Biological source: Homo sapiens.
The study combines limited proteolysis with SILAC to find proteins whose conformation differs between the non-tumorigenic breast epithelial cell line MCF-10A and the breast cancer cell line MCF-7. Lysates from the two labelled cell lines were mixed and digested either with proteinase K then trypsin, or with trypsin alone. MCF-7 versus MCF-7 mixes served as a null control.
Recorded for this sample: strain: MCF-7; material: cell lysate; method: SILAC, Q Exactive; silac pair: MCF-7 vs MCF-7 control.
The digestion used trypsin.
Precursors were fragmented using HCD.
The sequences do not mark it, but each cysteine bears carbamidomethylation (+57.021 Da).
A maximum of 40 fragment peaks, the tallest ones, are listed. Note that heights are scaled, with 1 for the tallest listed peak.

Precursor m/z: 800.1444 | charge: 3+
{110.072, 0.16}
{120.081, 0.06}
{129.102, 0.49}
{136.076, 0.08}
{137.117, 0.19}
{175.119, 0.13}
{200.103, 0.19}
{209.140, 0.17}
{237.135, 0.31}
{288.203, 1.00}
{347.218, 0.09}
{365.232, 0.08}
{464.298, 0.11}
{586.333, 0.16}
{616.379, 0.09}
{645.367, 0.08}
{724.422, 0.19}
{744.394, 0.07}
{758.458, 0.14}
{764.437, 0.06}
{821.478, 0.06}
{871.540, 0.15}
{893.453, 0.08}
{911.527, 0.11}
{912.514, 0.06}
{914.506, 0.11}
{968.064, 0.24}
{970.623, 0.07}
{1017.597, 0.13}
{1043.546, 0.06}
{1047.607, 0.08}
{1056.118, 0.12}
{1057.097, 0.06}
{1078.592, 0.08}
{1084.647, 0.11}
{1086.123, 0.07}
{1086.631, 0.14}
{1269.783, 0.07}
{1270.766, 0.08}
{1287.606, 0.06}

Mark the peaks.
imm. H = 110.072 | imm. F = 120.081 | imm. Y = 136.076 | y1 = 175.119 | VH-CO internal = 209.140 | VH internal = 237.135 | y2 = 288.203 | b3-H2O = 347.218 | b3 = 365.232 | b4 = 464.298 | y5 = 645.367 | y18+++ = 724.422 | y6 = 758.458 | b13++ = 764.437 | b7-NH3 = 821.478 | y7 = 871.540 | y15++ = 911.527 | y16++ = 968.064 | y8 = 970.623 | y17++ = 1017.597 | b18-NH3++ = 1047.607 | b18++ = 1056.118 | y9 = 1084.647 | y18++ = 1086.123 | y18++ 13C = 1086.631 | y11 = 1269.783

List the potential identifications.
KVHVIFNYKGKNVLINKDIR - almost certain, 99%